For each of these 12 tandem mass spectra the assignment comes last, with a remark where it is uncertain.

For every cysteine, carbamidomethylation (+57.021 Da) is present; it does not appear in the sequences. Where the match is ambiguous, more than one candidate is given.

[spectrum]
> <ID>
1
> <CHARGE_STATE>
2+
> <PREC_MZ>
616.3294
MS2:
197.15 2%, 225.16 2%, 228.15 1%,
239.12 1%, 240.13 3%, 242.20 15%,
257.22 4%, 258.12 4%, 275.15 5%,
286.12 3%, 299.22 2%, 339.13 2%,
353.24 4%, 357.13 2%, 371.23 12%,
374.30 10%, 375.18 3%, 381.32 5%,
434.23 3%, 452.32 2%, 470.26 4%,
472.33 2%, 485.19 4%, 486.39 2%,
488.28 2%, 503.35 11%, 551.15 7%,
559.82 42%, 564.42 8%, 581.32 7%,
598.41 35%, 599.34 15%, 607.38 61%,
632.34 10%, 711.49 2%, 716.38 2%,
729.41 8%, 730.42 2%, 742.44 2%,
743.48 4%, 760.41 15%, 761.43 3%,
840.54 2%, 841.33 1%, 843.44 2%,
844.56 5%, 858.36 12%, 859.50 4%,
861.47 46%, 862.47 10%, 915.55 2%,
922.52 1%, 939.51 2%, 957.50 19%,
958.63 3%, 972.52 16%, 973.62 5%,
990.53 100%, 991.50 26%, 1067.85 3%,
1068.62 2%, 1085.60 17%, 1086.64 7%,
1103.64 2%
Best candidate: LKETQEEVQK
Certainty: almost certain
Peak annotations:
y8: 990.53
parent-H2O^2+: 607.38
y7: 861.47
y9^2+: 559.82
y8 isotope: 991.50
b8: 957.50
b9: 1085.60
y8-H2O: 972.52
b2: 242.20
y6: 760.41
b3: 371.23
b7: 858.36
y4: 503.35
y7 isotope: 862.47
y3: 374.30
y5: 632.34
b6: 729.41
b9 isotope: 1086.64
y2: 275.15
y8-H2O isotope: 973.62
y6-NH3: 743.48
y2-NH3: 258.12
b7 isotope: 859.50
b3-H2O: 353.24
y2-H2O: 257.22
b8 isotope: 958.63
y3 isotope: 375.18
y6 isotope: 761.43
b8-H2O: 939.51
y7-H2O: 843.44
b6-H2O: 711.49
y6-H2O: 742.44
b4: 472.33
b6 isotope: 730.42
b2-NH3: 225.16

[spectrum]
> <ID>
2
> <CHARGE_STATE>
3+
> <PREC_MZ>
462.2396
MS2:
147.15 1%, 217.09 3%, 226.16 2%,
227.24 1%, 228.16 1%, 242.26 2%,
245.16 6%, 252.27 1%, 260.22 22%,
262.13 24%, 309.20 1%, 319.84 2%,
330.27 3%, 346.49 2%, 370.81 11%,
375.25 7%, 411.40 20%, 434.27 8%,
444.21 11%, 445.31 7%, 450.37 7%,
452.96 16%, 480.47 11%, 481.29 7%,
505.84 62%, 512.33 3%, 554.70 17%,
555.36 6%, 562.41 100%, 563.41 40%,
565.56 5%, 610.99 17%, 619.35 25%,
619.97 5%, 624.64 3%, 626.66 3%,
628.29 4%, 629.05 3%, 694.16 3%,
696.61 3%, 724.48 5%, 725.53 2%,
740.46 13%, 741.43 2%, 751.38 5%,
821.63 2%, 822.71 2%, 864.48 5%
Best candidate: FNIGNVPMHDIK
Certainty: almost certain
Peak annotations:
y10^2+: 562.41
y9^2+ or b9^2+: 505.84
y11^2+: 619.35
b2: 262.13
y2: 260.22
y7-H2O^2+: 411.40
b11-H2O^2+ or y11-NH3^2+: 610.99
b10-H2O^2+ or b10-NH3^2+: 554.70
y6: 740.46
y6^2+: 370.81
b2-NH3: 245.16
b7-H2O: 724.48
b6-NH3: 628.29
y4: 512.33
b7-H2O isotope: 725.53
y2-H2O: 242.26
y6 isotope: 741.43
y1: 147.15

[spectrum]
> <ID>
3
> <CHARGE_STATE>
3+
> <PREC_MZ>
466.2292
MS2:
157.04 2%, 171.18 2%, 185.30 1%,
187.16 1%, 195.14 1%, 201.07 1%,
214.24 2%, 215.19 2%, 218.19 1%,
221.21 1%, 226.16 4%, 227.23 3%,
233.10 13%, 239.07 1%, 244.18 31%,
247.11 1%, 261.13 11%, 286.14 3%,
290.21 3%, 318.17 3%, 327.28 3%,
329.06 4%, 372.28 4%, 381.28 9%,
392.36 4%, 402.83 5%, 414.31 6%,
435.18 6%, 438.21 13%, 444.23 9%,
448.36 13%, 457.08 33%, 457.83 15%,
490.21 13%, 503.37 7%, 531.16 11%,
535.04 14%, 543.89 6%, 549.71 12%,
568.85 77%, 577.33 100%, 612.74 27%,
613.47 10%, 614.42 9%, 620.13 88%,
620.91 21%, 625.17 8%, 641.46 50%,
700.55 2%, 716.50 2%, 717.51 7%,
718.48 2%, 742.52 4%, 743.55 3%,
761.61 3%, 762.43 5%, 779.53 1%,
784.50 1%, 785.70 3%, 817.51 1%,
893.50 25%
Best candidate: FLMYAHFQDPK
Certainty: highly likely
Peak annotations:
b9^2+: 577.33
y9^2+: 568.85
y2: 244.18
a2: 233.10
b2: 261.13
y10^2+: 625.17
y8^2+: 503.37
b3: 392.36
y2-H2O: 226.16

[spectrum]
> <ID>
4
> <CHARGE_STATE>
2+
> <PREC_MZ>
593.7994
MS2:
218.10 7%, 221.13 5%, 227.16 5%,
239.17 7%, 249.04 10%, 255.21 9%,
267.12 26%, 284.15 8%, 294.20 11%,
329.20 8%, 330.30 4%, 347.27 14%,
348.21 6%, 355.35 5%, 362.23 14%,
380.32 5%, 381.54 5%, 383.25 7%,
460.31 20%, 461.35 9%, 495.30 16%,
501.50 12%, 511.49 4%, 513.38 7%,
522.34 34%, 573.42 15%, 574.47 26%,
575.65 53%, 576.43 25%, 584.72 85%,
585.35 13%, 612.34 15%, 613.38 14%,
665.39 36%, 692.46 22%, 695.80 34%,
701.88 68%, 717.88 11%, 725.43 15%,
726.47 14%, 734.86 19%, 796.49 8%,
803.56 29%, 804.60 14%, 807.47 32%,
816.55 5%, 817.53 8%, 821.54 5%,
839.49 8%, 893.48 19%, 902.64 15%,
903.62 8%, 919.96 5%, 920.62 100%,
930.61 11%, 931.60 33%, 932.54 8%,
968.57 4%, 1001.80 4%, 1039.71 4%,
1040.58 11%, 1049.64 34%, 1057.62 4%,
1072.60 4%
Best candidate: HELDVAPMFK
Certainty: almost certain
Peak annotations:
y8: 920.62
parent-H2O^2+: 584.72
b6: 665.39
y9: 1049.64
y4: 522.34
y7: 807.47
b2: 267.12
y6: 692.46
b8: 893.48
b4: 495.30
b3-H2O: 362.23
b9: 1040.58
y2: 294.20
a2: 239.17
b3: 380.32

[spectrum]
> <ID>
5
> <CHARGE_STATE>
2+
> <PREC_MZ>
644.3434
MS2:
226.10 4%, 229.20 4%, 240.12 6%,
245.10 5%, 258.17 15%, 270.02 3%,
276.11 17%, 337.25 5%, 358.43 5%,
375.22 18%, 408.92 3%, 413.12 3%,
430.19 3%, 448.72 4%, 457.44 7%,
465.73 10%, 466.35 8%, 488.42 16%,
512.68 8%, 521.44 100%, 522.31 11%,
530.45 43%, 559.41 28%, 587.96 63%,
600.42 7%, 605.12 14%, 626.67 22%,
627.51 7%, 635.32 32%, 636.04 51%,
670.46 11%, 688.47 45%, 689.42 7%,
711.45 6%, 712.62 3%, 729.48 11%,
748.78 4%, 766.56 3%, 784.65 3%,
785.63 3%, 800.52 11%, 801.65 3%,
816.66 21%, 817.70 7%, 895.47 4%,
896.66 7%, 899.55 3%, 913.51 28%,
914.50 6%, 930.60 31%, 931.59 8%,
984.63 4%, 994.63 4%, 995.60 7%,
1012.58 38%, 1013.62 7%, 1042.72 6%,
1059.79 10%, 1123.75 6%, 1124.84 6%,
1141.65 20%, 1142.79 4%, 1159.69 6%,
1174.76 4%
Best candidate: LDENKEALVEK
Certainty: almost certain
Peak annotations:
y9-H2O^2+: 521.44
y10^2+: 587.96
y6: 688.47
y9^2+: 530.45
b9: 1012.58
parent-H2O^2+: 635.32
y8: 930.60
y5: 559.41
b8: 913.51
y7: 816.66
b10: 1141.65
y3: 375.22
y2: 276.11
y4: 488.42
y2-H2O: 258.17
b6: 729.48
y6-H2O: 670.46
b7: 800.52
y8^2+: 465.73
y9: 1059.79
y8 isotope: 931.59
b9 isotope: 1013.62
b9-NH3: 995.60
y6 isotope: 689.42
y7 isotope: 817.70
b5: 600.42
b6-H2O: 711.45
b8 isotope: 914.50
b10-H2O: 1123.75
b2: 229.20
a9: 984.63
b10 isotope: 1142.79
b8-H2O: 895.47
y10: 1174.76
b9-H2O: 994.63
y7^2+: 408.92
b6-H2O isotope: 712.62
b7 isotope: 801.65

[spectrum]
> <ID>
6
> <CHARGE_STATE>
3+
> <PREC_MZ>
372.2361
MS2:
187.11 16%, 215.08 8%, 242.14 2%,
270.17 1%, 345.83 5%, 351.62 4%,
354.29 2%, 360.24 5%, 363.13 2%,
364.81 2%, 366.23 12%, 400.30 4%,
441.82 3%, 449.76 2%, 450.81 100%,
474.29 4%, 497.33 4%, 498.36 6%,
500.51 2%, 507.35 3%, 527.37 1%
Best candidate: TLTAVLNVRK
Certainty: highly likely
Peak annotations:
y8^2+: 450.81
a2: 187.11
parent-H2O^3+: 366.23
b2: 215.08
y7^2+: 400.30
y8-H2O^2+: 441.82
y9^2+: 507.35
y6^2+: 364.81

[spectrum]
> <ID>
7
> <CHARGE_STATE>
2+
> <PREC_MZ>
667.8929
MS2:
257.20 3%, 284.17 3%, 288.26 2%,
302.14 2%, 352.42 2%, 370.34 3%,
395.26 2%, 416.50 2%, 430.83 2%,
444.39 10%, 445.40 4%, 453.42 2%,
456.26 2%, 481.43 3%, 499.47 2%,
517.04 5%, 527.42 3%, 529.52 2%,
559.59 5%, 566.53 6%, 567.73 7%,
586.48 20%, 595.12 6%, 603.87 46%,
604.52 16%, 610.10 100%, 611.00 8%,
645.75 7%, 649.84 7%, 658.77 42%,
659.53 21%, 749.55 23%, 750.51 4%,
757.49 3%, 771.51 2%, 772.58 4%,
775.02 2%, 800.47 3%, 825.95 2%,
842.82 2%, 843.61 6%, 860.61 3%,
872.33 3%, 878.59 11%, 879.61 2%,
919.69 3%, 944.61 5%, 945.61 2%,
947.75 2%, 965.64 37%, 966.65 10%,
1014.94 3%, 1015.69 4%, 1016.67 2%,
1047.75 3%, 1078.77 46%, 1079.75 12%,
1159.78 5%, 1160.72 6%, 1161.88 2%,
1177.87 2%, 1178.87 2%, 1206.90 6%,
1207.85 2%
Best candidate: KKLSEYGLQLR
Certainty: almost certain
Peak annotations:
y9: 1078.77
y10^2+: 603.87
parent-H2O^2+: 658.77
y8: 965.64
y6 or b6: 749.55
y5 or b5: 586.48
y9 isotope: 1079.75
y7: 878.59
y8 isotope: 966.65
y10: 1206.90
b10: 1160.72
b3: 370.34
y7-H2O: 860.61
b2: 257.20
b8: 919.69
b9: 1047.75
y7 isotope: 879.61
y10 isotope: 1207.85
y4: 529.52
y2: 288.26
b3-H2O: 352.42
y3: 416.50
b10 isotope: 1161.88

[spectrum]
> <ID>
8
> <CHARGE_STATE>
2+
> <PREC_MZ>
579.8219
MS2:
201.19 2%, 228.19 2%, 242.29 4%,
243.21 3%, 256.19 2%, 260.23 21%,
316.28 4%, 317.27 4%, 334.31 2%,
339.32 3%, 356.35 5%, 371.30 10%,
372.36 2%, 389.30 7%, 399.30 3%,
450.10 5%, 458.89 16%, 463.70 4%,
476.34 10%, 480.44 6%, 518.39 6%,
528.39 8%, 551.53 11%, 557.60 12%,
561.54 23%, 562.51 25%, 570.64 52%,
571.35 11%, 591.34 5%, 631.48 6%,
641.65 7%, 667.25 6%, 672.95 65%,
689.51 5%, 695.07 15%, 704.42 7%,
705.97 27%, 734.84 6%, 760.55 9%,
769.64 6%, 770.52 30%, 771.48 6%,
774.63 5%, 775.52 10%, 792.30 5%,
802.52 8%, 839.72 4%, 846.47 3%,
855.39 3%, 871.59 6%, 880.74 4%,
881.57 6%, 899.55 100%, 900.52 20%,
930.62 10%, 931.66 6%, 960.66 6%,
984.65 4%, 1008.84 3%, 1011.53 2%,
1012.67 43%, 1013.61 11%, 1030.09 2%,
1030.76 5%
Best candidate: LERELEELK
Certainty: almost certain
Peak annotations:
b7: 899.55
parent-H2O^2+: 570.64
b8: 1012.67
b6: 770.52
y2: 260.23
b7 isotope: 900.52
y7^2+: 458.89
b8 isotope: 1013.61
a3 or y3-H2O: 371.30
y6: 760.55
b4: 528.39
y3: 389.30
b6 isotope: 771.48
y4: 518.39
a7: 871.59
b7-H2O: 881.57
y5: 631.48
y2-H2O: 242.29
y5^2+: 316.28
a8: 984.65
b3: 399.30

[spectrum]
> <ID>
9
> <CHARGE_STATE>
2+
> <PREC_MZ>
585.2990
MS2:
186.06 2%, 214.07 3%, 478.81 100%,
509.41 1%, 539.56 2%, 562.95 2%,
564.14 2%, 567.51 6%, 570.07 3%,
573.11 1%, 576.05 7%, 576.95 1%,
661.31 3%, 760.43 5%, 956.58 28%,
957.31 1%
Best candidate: NVPVVDDQQR
Certainty: highly likely
Peak annotations:
y8^2+: 478.81
y8: 956.58
y6: 760.43
y5: 661.31
b2: 214.07
a2: 186.06
b5: 509.41

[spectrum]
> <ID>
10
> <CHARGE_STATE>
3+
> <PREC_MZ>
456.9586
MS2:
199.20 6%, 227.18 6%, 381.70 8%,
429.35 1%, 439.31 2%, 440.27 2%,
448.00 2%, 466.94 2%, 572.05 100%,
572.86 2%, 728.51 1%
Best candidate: ILPLPHIIDIPK
Certainty: about even
Peak annotations:
y10^2+: 572.05
y10^3+: 381.70
a2: 199.20

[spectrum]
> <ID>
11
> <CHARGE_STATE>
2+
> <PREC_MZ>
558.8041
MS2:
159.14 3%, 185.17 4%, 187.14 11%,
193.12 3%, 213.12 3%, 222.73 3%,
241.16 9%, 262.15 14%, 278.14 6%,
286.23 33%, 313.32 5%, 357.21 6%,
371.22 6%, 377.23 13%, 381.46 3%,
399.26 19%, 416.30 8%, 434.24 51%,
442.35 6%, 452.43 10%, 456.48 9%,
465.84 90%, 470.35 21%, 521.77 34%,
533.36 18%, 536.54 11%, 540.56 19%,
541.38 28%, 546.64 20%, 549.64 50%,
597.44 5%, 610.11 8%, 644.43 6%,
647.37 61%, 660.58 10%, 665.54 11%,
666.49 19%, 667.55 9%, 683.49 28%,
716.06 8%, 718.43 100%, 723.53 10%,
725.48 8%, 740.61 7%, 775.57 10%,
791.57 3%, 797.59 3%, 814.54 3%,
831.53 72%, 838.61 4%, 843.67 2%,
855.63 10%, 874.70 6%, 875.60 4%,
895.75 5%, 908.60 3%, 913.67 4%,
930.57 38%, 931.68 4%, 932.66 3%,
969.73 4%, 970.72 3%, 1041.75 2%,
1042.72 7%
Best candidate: SVVIANVGDSR
Certainty: almost certain
Peak annotations:
y7: 718.43
y9^2+: 465.84
y8: 831.53
y6: 647.37
y4: 434.24
parent-H2O^2+: 549.64
y9: 930.57
b3: 286.23
b7: 683.49
b5: 470.35
b7-NH3: 666.49
b4: 399.26
y5: 533.36
y2: 262.15
y3: 377.23
b7-H2O: 665.54
b2: 187.14
b8-NH3: 723.53
b9: 855.63
b5-H2O: 452.43
b7-NH3 isotope: 667.55
b8: 740.61
a5: 442.35
a4: 371.22
y9 isotope: 931.68
b9-NH3: 838.61
a2: 159.14
y8-NH3: 814.54

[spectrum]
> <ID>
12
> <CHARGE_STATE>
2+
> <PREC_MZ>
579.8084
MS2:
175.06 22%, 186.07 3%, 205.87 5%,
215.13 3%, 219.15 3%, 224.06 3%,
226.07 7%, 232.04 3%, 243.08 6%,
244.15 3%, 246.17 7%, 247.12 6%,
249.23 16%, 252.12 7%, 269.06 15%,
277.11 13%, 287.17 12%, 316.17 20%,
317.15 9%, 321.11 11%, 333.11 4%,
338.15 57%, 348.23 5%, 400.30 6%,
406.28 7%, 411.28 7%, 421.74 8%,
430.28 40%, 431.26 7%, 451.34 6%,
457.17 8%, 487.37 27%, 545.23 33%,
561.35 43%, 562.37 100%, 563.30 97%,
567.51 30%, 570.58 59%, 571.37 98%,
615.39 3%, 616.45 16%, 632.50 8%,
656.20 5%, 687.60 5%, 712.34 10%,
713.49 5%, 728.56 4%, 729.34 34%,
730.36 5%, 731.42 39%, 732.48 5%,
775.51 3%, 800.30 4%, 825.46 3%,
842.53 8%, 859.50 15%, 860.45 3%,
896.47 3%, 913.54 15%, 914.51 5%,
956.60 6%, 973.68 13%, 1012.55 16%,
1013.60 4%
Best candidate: NANKDADIAVK
Certainty: almost certain
Peak annotations:
parent-H2O^2+: 570.58
y4: 430.28
y7: 731.42
b7: 729.34
y5: 545.23
y9^2+: 487.37
y6: 616.45
b10: 1012.55
y8: 859.50
b9: 913.54
y9: 973.68
b7-NH3: 712.34
b9^2+: 457.17
y4 isotope: 431.26
b4-NH3: 411.28
y2: 246.17
y9-NH3: 956.60
a4: 400.30
b9 isotope: 914.51
y7 isotope: 732.48
b7 isotope: 730.36
b10 isotope: 1013.60
y8 isotope: 860.45
b9-NH3: 896.47
b8-NH3: 825.46
b2: 186.07

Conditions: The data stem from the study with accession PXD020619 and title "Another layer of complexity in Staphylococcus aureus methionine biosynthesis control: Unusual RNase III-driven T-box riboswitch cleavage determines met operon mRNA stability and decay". This one is from Staphylococcus aureus subsp. aureus str. Newman. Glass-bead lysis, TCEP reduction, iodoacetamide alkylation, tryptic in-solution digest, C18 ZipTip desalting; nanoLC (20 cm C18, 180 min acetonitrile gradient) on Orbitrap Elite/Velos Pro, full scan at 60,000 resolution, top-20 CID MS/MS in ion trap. Enzyme used for proteolysis: trypsin. The fragment scans are low resolution (about ±0.5 m/z).